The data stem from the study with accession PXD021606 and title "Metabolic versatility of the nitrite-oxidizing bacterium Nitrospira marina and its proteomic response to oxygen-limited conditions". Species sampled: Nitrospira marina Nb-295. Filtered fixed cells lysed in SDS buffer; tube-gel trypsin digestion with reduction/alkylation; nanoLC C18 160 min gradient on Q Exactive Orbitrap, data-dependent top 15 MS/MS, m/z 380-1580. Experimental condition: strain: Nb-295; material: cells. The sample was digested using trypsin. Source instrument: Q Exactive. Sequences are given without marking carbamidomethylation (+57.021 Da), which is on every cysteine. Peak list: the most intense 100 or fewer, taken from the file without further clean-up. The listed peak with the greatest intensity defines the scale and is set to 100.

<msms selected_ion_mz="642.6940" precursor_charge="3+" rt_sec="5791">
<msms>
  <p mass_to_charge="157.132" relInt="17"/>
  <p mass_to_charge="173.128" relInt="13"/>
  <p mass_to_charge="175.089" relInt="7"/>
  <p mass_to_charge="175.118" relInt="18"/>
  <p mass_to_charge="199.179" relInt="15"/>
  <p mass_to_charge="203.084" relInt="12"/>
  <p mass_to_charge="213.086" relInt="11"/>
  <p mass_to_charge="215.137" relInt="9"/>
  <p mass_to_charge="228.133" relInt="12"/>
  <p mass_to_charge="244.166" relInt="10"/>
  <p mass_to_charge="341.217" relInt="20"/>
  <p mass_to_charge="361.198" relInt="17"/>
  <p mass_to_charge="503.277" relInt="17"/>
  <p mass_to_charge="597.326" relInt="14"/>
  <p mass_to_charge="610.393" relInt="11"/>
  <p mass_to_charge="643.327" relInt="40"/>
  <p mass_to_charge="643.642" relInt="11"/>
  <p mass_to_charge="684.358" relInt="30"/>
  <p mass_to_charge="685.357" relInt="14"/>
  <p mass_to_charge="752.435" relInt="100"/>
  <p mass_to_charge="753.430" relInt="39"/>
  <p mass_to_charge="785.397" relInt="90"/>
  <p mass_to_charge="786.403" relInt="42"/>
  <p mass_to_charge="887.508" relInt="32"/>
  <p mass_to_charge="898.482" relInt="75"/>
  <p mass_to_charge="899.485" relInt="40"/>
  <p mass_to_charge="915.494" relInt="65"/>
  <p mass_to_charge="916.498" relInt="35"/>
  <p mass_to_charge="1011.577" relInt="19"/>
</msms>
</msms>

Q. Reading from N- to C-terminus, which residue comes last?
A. R (arginine).

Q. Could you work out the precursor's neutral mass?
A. 1925.060 Da, the result of (m/z minus 1.00728) times 3.

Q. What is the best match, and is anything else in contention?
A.
#1 RPIASLNYLLTSHVWR	0.99

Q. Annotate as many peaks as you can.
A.
752.44 b7
785.40 y6
898.48 y7
915.49 b8
786.40 y6 isotope
899.49 y7 isotope
916.50 b8 isotope
887.51 a8
684.36 y5
1011.58 y8
175.12 y1
361.20 y2
597.33 y4
685.36 y5 isotope
228.13 int LN
215.14 int LT

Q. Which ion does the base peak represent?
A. The annotation at m/z 752.435 is b7, which stands for the first 7 residues (RPIASLN), charge 1+.

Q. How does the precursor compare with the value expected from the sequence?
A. The calculated m/z equals 642.6951; accordingly, the error equals -1.8 ppm.

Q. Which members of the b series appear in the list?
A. b7 and b8.

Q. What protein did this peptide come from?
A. Probable phosphoketolase (NSPZN2_30244, A0ABN7LLK0, Nitrospira defluvii), residues 514 to 529 (shared; other genes: 1).